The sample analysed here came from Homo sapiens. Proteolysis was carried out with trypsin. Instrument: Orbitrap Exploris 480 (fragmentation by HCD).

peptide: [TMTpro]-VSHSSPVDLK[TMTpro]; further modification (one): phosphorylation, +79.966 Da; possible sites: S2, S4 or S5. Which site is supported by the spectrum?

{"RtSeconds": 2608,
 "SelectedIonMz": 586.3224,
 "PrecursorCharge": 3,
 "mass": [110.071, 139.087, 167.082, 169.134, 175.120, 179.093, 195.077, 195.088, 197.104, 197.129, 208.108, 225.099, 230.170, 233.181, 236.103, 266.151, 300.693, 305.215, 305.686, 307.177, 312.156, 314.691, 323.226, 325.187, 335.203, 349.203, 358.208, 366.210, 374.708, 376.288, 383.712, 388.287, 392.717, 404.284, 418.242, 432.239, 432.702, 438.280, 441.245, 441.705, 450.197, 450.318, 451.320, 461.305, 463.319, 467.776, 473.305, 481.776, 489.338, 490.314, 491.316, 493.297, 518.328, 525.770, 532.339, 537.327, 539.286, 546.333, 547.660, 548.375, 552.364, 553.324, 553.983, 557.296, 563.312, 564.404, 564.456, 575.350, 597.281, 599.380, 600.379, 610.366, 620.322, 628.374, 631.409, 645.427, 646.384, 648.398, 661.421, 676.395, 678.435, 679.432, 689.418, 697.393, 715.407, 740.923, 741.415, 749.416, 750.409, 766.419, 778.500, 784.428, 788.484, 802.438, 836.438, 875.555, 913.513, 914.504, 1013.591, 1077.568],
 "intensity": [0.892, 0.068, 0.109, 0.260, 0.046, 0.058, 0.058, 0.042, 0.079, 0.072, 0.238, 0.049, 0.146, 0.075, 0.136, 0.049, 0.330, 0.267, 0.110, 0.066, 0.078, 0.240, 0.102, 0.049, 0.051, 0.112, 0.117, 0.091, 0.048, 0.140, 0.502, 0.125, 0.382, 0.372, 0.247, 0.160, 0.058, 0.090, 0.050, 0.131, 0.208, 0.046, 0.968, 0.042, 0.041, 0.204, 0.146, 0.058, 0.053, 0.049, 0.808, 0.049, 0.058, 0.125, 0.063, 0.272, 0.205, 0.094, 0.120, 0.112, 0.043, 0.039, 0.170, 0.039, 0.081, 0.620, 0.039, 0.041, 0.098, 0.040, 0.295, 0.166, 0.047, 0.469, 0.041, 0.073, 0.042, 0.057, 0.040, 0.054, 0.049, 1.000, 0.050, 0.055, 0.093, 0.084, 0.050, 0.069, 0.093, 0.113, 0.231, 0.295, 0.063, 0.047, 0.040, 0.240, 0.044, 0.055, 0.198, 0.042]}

Localized to S5: [TMTpro]-VSHSS[Phospho]PVDLK[TMTpro]. Modification at S5 explains b4^2+ at 358.208 and b4 at 715.407; modification at S4 does not. Evidence: b3^2+ at 314.691, b2 at 491.316 and b3 at 628.374. Fits S5. Does not fit S2.

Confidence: 98%
Identified fragments: 451.320: y1, 564.404: y2, 679.432: y3, 778.500: y4, 875.555: y5, 438.280: y5^2+, 404.284: b1, 491.316: b2, 628.374: b3, 314.691: b3^2+, 715.407: b4, 358.208: b4^2+, 441.705: b5^2+, 597.281: b8^2+, 661.421: y3-H2O, 473.305: b2-H2O, 610.366: b3-H2O, 305.686: b3-H2O^2+, 697.393: b4-H2O, 349.203: b4-H2O^2+, 784.428: b5-H3PO4, 392.717: b5-H3PO4^2+, 432.702: b5-H2O^2+, 441.245: b6-H3PO4^2+, 376.288: a1, 463.319: a2, 600.379: a3, 169.134: internal PV-CO, 197.104: internal SH-CO, 197.129: internal PV, 225.099: internal SH, 312.156: internal PVD, 110.071: immonium H, 305.215: intact tag